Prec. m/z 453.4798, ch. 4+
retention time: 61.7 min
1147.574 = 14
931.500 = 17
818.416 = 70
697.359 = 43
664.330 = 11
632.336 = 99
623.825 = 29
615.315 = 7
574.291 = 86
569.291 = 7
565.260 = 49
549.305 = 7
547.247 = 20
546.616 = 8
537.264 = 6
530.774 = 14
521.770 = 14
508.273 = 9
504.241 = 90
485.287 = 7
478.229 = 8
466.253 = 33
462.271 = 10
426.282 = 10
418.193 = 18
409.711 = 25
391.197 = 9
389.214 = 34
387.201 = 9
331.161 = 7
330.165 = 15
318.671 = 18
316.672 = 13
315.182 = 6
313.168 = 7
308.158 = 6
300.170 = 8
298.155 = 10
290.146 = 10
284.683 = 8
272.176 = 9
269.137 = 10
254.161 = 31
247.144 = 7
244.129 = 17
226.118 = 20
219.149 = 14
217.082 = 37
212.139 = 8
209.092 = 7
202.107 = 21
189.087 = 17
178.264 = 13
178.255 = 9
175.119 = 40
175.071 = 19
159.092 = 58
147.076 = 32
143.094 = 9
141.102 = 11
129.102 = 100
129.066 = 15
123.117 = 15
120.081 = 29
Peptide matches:
  SSDKFVSELWKDVDR | confident
PTMs: none | Formula: C80H123N21O27 | Monoisotopic mass: 1809.8897 Da | Intensity explained: 74% | Protein: Myosin-9 (MYH9, P35579) | Protein positions: 603-617
What each peak is:
- imm F, 120.081
- a2, 147.076
- imm W, 159.092
- b2, 175.071
- y1, 175.119
- int. SE-CO, 189.087
- int. SE, 217.082
- int. FV-CO, 219.149
- int. DK, 244.129
- int. FV, 247.144
- int. LW-CO, 272.176
- y2, 290.146
- int. LW, 300.170
- y5-NH3 2+, 308.158
- int. WK, 315.182
- y5 2+, 316.672
- int. SEL, 330.165
- int. SDK, 331.161
- y3, 389.214
- int. DKF, 391.197
- y6 2+, 409.711
- b4, 418.193
- int. KFVS, 462.271
- y7 2+, 466.253
- int. SDKF, 478.229
- y4, 504.241
- y8-H2O 2+, 521.770
- y8 2+, 530.774
- a5, 537.264
- b5-H2O, 547.247
- b5, 565.260
- y9 2+, 574.291
- y5-NH3, 615.315
- y10 2+, 623.825
- y5, 632.336
- b6, 664.330
- y11 2+, 697.359
- y6, 818.416
- y7, 931.500
- y9, 1147.574

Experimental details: The origin of the sample is Homo sapiens. Recorded for this sample: material: brain tumor tissue; clinical group: medulloblastoma; extract: HLA class II immunoprecipitation (Tü39 and L243). These are peptides measured without any protease digest. Fragmentation by HCD; spectra measured on Orbitrap Fusion Lumos.